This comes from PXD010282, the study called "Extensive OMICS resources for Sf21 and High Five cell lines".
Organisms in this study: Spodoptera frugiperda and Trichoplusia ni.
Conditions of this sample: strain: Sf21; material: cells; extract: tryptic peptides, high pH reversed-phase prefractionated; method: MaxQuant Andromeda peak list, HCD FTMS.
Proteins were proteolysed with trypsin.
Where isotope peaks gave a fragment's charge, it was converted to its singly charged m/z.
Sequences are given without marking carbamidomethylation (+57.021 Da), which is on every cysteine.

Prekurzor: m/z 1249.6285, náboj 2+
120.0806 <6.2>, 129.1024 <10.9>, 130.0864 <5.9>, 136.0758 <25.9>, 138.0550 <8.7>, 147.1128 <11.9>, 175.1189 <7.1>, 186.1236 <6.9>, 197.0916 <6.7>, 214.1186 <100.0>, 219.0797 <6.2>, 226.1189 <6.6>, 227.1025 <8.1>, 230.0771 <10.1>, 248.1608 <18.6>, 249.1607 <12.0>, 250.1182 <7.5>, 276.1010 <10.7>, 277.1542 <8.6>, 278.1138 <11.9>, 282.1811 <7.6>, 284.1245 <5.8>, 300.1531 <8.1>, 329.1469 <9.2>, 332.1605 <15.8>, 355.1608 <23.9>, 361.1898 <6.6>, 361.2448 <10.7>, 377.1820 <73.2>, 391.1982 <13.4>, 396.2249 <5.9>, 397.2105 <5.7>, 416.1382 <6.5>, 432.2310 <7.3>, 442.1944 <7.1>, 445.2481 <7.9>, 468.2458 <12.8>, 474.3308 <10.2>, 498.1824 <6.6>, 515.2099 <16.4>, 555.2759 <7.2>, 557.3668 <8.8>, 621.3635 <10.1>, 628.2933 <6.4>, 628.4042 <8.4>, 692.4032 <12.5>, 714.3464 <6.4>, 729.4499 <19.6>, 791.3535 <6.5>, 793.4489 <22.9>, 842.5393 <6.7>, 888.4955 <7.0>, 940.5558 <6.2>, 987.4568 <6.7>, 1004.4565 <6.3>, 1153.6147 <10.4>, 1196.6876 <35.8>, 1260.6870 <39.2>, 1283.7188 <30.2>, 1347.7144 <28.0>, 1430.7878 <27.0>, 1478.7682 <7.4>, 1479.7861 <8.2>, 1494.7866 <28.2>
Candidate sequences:
* VNYLGEDNVFSPEQITAM(ox)LLTK: 99%
Elemental formula: C111H176N26O37S | Intensity explained: 82% | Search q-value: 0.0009 | Neutral mass: 2497.242 Da | Residues whose order the peaks leave open: V1-N2, L4-D7, N8-V9, P12-I15
Matched peaks: F immonium 120.08 | y1-H2O+ 129.10 | y1-NH3+ 130.09 | Y immonium 136.08 | y1+ 147.11 | a2+ 186.12 | b2-NH3+ 197.09 | b2+ 214.12 | int(AM(ox)) 219.08 | int(PE) 227.10 | int(DN) 230.08 | y2+ 248.16 | int(YL-CO) 249.16 | int(NY-CO) 250.12 | int(YL) 277.15 | int(NY) 278.11 | int(LGE) 300.15 | int(DNV) 329.15 | int(FSP) 332.16 | int(PEQ) 355.16 | int(NVF) 361.19 | y3+ 361.24 | b3+ 377.18 | int(NYL) 391.20 | int(GEDN) 416.14 | int(SPEQ) 442.19 | int(AM(ox)LL) 445.25 | int(PEQI) 468.25 | y4+ 474.33 | y5-CH4SO+ 557.37 | y5+ 621.36 | y6-CH4SO+ 628.40 | y6+ 692.40 | y7-CH4SO+ 729.45 | b7+ 791.35 | y7+ 793.45 | y8-CH4SO+ 842.54 | y11-CH4SO+ 1196.69 | y11+ 1260.69 | y12-CH4SO+ 1283.72 | y12+ 1347.71 | y13-CH4SO+ 1430.79 | y13+ 1494.79